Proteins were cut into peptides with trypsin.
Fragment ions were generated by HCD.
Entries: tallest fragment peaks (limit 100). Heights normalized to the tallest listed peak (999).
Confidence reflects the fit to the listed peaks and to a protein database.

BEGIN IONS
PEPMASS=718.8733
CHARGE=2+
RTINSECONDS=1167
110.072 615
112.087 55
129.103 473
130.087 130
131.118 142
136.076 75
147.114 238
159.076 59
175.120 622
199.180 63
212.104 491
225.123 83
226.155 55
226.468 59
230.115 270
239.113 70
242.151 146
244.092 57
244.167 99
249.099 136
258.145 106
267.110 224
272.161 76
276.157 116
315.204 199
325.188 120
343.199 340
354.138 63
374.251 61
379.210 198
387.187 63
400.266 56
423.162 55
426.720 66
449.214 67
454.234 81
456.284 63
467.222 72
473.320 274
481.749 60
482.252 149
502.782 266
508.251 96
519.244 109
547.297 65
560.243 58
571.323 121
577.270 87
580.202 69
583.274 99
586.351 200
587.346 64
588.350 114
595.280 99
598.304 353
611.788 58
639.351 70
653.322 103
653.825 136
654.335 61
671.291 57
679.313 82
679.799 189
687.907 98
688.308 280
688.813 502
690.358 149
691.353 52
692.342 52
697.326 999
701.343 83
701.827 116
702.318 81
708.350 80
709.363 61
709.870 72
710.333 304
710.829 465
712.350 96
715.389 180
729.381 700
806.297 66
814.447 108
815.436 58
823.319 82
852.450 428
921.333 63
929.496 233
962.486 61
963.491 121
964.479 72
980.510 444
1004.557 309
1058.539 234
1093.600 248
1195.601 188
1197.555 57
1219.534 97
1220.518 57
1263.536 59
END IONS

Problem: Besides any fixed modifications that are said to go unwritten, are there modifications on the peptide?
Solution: Modifications to report: none.

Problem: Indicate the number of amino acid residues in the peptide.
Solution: Peptide length = 12 residues.

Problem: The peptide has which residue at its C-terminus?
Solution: K = lysine.

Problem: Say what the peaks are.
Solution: 147.114 [y1 +K], 276.157 [y2 +E], 519.244 [y4 +NE], 729.381 [y6 +PL], 929.496 [y8 +SI], 1058.539 [y9 +E], 1195.601 [y10 +H], 598.304 [y10^2+], 242.151 [b2 +IQ], 379.210 [b3 +H], 508.251 [b4 +E], 595.280 [b5 +S], 129.103 [y1-H2O], 130.087 [y1-NH3], 258.145 [y2-H2O], 387.187 [y3-H2O], 712.350 [y6-NH3], 653.322 [y11-H2O^2+], 653.825 [y11-NH3^2+], 225.123 [b2-NH3], 577.270 [b5-H2O], 690.358 [b6-H2O], 709.870 [parent-H2O^2+], 325.188 [int. PLN], 454.234 [int. PLNE], 583.274 [int. PLNEE], 110.072 [Imm-H]

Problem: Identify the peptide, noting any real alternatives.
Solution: IQHESIPLNEEK (confidence 0.99)

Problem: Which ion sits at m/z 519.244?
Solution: It is y4 at m/z 519.244: the last 4 residues (NEEK), charge 1+.

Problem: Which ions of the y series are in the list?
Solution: y1, y2, y4, y6, y8, y9 and y10.